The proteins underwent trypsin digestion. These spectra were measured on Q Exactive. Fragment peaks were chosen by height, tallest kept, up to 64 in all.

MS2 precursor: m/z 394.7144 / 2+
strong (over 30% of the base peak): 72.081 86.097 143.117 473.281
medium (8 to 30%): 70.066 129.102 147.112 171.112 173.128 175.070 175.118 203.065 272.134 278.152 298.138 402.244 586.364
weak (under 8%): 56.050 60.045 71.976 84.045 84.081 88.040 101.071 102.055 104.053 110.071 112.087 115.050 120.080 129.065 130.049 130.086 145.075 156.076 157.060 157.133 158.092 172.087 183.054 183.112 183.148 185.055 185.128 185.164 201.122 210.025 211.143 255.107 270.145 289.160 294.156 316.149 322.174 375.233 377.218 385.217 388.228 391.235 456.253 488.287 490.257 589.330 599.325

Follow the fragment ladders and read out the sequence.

For the precursor at m/z 394.7144 in charge state 2+, the neutral mass is 787.414 Da.

y series read C-terminus first; origin at water plus a proton (19.018):
y1 175.118: +156.100 = R
y2 289.160: +114.042 = N
y3 402.244: +113.084 = L/I
y4 473.281: +71.037 = A
y5 586.364: +113.083 = L/I
Taking the last y ion from MH+ leaves 202.06 = tentatively D + S, order unknown

In the b series, reading runs from the N-terminus and begins at a proton (1.007):
b2 203.065: +202.058 = tentatively A + M, or C + V, or D + S, order unknown
b3 316.149: +113.084 = L/I

Partial sequence: [gap 202.058]LALNR. Leu and Ile weigh the same, so both are written L.

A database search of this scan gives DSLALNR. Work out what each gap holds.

- DS: calculated 202.059, observed 202.058
Total: 787.419 Da calculated, 787.414 Da from the precursor.

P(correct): 0.99
Explained peaks: y1 (175.118); y2 (289.160); y3 (402.244); y4 (473.281); y5 (586.364); b2 (203.065); b3 (316.149); y1-NH3 (158.092); y2-NH3 (272.134); y3-NH3 (385.217); y4-NH3 (456.253); b2-H2O (185.055); b3-H2O (298.138); a1 (88.040); a2 (175.070); LA-CO internal (157.133); SL-CO internal (173.128); SL-H2O internal (183.112); LA internal (185.128); SL internal (201.122); imm. S (60.045); imm. L/I (86.097); imm. R-NH3 (112.087)